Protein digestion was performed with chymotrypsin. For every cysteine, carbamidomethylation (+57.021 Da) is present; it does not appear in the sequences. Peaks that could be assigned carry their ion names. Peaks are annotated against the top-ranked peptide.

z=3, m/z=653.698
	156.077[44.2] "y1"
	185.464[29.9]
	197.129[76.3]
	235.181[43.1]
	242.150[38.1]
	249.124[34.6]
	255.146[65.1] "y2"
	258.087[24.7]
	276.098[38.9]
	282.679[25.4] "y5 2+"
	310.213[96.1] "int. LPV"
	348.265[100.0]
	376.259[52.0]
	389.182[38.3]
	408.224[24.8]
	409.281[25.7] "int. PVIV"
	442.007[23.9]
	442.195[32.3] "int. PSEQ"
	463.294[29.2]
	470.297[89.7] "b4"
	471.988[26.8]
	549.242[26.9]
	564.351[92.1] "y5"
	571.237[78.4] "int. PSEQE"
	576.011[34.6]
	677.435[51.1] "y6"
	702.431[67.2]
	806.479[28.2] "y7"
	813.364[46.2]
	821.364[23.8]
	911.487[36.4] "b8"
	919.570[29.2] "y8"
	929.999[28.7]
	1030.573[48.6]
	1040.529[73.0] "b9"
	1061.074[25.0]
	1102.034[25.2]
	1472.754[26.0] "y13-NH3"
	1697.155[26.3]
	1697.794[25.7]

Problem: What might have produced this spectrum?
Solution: KVEIPSEQEIELPVIVH
Estimated confidence: almost certain, 99%